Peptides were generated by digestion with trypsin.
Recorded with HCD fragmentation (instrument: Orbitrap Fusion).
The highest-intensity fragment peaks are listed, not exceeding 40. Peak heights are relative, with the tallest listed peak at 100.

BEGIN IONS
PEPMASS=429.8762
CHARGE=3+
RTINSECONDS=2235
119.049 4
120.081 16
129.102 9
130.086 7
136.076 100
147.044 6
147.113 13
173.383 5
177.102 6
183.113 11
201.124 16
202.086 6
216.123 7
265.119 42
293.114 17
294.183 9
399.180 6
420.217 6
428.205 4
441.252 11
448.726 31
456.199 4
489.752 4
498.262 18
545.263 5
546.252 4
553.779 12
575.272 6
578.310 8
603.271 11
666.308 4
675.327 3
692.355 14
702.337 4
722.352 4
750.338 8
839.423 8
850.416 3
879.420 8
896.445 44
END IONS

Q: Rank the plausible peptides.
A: YEVGFNHFFK, high, 99%

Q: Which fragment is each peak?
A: 120.081: Imm-F, 129.102: y1-H2O, 130.086: y1-NH3, 136.076: Imm-Y, 147.113: y1, 265.119: a2, 293.114: b2, 294.183: y2, 399.180: int. FNH, 420.217: y6^2, 441.252: y3, 448.726: y7^2, 456.199: int. GFNH, 489.752: y8-NH3^2, 498.262: y8^2, 546.252: int. FNHF, 553.779: y9-H2O^2, 578.310: y4, 675.327: y5-NH3, 692.355: y5, 839.423: y6, 879.420: y7-NH3, 896.445: y7